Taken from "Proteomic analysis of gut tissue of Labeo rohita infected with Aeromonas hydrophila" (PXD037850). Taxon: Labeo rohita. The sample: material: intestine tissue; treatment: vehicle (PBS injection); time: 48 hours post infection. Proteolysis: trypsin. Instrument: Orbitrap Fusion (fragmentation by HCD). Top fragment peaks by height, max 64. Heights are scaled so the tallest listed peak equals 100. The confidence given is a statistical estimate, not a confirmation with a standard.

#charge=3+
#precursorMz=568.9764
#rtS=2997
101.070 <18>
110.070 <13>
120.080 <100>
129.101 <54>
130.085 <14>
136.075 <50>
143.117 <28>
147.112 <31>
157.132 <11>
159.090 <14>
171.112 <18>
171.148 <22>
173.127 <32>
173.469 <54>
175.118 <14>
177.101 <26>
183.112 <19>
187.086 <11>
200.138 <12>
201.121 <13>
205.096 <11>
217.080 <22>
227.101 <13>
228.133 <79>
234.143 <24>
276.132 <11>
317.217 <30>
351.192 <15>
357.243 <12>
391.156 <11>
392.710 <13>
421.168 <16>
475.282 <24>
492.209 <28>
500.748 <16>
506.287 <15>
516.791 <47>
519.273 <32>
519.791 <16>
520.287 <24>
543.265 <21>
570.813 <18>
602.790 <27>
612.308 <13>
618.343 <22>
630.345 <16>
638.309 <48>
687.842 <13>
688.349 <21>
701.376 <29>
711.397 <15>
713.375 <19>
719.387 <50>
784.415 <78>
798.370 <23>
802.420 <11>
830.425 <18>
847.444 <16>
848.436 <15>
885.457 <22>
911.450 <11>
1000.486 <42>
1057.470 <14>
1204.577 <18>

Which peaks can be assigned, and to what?
imm(Q)	101.070
imm(F)	120.080
b2++	129.101
y1-NH3	130.085
y1	147.112
y3	317.217
y7-H2O++	351.192
y5	519.273
y6	618.343
y7-H2O	701.376
b6	711.397
y7	719.387
y8-NH3	830.425
y8	847.444

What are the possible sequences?
KKDPELFQTVSDGLK
P(correct): 0.99

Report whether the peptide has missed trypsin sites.
2; cleavage was missed after K1 and K2.

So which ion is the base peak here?
The annotation at m/z 120.080 is imm(F), which stands for the immonium ion of phenylalanine.

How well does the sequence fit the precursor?
The m/z should be 568.9771 in theory, so the error is -1.2 ppm.

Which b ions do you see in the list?
b2 and b6.